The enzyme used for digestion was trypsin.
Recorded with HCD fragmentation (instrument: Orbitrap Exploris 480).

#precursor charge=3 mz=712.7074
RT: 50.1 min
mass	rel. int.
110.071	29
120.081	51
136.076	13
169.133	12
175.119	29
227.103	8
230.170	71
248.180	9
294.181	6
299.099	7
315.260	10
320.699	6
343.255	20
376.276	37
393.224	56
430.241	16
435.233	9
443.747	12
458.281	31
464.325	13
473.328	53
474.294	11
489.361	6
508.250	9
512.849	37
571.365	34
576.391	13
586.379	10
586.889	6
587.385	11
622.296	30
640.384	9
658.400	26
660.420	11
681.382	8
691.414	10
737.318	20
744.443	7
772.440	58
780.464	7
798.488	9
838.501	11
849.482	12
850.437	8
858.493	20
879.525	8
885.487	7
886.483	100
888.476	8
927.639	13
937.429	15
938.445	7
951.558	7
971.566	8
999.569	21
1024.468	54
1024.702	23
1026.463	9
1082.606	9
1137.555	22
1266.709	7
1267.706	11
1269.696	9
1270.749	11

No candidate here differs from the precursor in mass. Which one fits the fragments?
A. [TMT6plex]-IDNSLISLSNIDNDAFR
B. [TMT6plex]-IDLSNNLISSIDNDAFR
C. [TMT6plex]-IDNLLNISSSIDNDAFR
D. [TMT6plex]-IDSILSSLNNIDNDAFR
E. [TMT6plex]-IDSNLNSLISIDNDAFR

Choice B ([TMT6plex]-IDLSNNLISSIDNDAFR). Ion types: b and y; matched: 8 for A, 15 for B, 10 for C, 8 for D and 10 for E.

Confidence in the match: 99%
Explained peaks: 175.119 (y1 +R); 393.224 (y3 +AF); 508.250 (y4 +D); 622.296 (y5 +N); 737.318 (y6 +D); 937.429 (y8 +SI); 1024.468 (y9 +S); 1137.555 (y10 +I); 343.255 (b1 +[TMT6plex]-I); 458.281 (b2 +D); 571.365 (b3 +L); 658.400 (b4 +S); 772.440 (b5 +N); 886.483 (b6 +N); 999.569 (b7 +L); 640.384 (b4-H2O); 1269.696 (b10-NH3); 315.260 (a1); 744.443 (a5); 858.493 (a6); 971.566 (a7); 120.081 (Imm-F); 230.170 (tag ion)